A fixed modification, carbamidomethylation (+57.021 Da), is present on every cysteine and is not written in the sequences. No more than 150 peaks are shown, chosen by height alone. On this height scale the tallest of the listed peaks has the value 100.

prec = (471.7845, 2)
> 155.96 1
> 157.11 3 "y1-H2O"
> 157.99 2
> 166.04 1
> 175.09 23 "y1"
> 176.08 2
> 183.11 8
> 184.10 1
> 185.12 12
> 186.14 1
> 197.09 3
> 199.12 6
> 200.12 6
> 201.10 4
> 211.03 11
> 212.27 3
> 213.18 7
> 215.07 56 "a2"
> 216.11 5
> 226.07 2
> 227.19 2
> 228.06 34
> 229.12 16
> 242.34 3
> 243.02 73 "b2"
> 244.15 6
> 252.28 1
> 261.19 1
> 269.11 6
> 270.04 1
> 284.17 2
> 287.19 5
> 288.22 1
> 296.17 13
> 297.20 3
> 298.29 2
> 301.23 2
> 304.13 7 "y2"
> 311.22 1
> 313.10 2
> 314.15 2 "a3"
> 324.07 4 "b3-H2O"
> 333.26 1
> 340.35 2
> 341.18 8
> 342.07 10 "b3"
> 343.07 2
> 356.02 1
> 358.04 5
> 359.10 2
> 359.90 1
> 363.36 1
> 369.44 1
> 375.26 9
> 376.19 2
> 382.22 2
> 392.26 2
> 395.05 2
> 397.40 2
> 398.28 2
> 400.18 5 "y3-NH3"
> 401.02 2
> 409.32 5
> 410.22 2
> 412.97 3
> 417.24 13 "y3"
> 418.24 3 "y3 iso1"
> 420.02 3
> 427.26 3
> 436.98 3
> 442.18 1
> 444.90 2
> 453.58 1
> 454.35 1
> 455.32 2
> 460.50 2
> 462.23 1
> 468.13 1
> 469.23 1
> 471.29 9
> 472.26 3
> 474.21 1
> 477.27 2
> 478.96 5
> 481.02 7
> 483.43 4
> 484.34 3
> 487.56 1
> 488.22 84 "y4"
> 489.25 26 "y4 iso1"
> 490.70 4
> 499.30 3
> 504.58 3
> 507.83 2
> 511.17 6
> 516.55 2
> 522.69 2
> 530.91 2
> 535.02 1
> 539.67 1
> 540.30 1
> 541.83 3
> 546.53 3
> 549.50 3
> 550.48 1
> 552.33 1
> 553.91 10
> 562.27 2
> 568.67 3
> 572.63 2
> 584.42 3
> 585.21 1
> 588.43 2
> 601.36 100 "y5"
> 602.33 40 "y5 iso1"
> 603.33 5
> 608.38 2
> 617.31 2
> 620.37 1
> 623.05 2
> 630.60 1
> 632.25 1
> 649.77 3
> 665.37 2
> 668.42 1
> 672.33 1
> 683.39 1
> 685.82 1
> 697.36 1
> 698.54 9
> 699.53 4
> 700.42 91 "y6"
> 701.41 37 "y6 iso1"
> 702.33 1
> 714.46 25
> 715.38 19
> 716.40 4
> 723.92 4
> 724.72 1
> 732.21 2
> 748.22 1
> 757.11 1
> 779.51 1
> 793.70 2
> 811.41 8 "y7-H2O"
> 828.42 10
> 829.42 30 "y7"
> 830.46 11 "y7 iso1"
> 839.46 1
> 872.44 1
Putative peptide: LEVLAIER
Conf.: secure
PTMs: none
Chemical formula: C42H75N11O13
Calculated mass: 941.5546 Da
Error: -0.1 ppm
Matched intensity: 58%
Bond coverage: 7 of 7
Species: Filifactor alocis
Precursor neutral mass: 941.554 Da
Order not fixed by the main ion series: none

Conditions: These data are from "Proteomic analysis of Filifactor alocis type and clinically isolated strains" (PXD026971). The sample material stems from Filifactor alocis. Recorded for this sample: material: cells; medium: fastidious anaerobe agar; time: 3 days; extract: tryptic digest (PreOmics iST). The digest was prepared with trypsin. The measurements used Orbitrap Fusion as the mass spectrometer and HCD for fragmentation. Fragment tolerance: 0.5 m/z.